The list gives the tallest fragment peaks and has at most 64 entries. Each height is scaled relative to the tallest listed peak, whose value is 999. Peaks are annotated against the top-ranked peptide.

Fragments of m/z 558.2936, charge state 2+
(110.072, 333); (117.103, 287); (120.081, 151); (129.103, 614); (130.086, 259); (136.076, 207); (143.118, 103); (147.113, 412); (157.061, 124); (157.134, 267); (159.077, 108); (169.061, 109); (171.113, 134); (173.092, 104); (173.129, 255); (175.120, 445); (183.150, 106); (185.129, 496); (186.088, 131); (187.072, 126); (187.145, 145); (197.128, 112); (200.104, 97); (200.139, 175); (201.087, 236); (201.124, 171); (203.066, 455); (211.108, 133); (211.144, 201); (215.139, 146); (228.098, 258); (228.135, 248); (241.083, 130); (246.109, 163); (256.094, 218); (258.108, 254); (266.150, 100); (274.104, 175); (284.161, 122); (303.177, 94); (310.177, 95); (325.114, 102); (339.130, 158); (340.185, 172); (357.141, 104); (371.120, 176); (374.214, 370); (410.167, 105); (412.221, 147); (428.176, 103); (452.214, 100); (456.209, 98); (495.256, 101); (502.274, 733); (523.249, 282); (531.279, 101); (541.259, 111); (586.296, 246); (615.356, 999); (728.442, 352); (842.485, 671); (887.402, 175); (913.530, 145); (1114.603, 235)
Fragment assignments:
* 175.120 = y1 +R
* 303.177 = y2 +Q
* 374.214 = y3 +A
* 502.274 = y4 +Q
* 615.356 = y5 +L
* 728.442 = y6 +L
* 842.485 = y7 +N
* 913.530 = y8 +A
* 203.066 = b2 +SN[Deamidated]
* 274.104 = b3 +A
* 256.094 = b3-H2O
* 371.120 = b4-NH3
* 246.109 = a3
Putative peptide: SN[Deamidated]ANLLQAQR, 0.98
Precursor mass error: -0.4 ppm
Share of listed intensity explained: 35%
Bond coverage: 8 of 9
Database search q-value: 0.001
From protein: 6-phosphogluconate dehydrogenase, NAD(+)-dependent, decarboxylating (gntZ, P12013)
Stretches of unproven order: S1-N2

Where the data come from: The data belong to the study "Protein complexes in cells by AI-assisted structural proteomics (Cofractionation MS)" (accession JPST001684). Sample organism: Bacillus subtilis subsp. subtilis str. 168. The sample: strain: 168. The digesting enzyme was trypsin. Instrument = Q Exactive.